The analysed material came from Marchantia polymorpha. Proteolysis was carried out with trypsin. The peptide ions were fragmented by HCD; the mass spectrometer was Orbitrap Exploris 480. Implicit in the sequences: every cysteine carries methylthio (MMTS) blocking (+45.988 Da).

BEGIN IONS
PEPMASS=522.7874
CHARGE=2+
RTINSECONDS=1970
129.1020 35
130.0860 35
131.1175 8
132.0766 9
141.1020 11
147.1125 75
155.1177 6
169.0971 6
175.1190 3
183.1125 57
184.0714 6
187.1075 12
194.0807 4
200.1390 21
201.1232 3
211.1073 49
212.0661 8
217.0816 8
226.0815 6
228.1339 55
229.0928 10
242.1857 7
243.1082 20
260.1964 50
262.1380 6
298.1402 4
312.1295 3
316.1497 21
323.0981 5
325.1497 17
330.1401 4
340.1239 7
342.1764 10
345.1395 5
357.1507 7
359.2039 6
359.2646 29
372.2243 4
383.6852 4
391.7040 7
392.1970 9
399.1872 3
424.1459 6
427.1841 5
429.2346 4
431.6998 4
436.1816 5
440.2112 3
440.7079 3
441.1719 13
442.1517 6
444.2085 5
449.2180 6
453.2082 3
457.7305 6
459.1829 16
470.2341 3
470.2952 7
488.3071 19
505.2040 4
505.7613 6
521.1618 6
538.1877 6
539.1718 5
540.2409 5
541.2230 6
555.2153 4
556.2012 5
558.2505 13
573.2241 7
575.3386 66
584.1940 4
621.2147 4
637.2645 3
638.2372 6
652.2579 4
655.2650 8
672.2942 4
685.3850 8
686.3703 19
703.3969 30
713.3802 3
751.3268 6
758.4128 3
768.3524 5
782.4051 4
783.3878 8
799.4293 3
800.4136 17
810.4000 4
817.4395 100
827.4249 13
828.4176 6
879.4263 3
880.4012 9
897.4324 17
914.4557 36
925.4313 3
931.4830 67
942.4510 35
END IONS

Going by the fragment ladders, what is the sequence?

A precursor at m/z 522.7874 with charge 2+ means a neutral mass of 1043.560 Da.

Reading the y ions from the C-terminus, with water plus a proton (19.018) as the start:
y1 147.1125: +128.0947 = K
y2 260.1964: +113.0839 = L/I
y3 359.2646: +99.0682 = V
y4 488.3071: +129.0425 = E
y5 575.3386: +87.0315 = S
y6 703.3969: +128.0583 = Q
y7 817.4395: +114.0426 = N
y8 931.4830: +114.0435 = N
From the last y ion to the whole peptide (MH+): 113.08 = L/I

b ladder from the N-terminus, baseline proton = 1.007:
b2 228.1339: +227.1266 = a gap that fits A + R, or L/I + N, or Q + V (order open)
b3 342.1764: +114.0425 = N
b4 470.2341: +128.0577 = Q

The peptide assignment is LNNQSEVLK, for which the calculated mass is 1043.561 Da. Telling L from I takes more than these masses.

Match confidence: 99%
Peaks accounted for:
y1-H2O 129.1020
y1-NH3 130.0860
y1 147.1125
a2 200.1390
b2-NH3 211.1073
internal-SE 217.0816
b2 228.1339
internal-NN 229.0928
y2-H2O 242.1857
internal-NQ 243.1082
y2 260.1964
internal-SEV-H2O 298.1402
internal-NQS-H2O 312.1295
internal-SEV 316.1497
b3-NH3 325.1497
internal-NQS 330.1401
b3 342.1764
internal-QSE 345.1395
internal-NNQ 357.1507
y3 359.2646
internal-SEVL 429.2346
internal-QSEV 444.2085
b4-NH3 453.2082
y8-NH3++ 457.7305
internal-NQSE 459.1829
b4 470.2341
y4-H2O 470.2952
y4 488.3071
b5-NH3 540.2409
y5 575.3386
y6-H2O 685.3850
y6-NH3 686.3703
y6 703.3969
b7-NH3 768.3524
y7-H2O 799.4293
y7-NH3 800.4136
y7 817.4395
y8-NH3 914.4557
y8 931.4830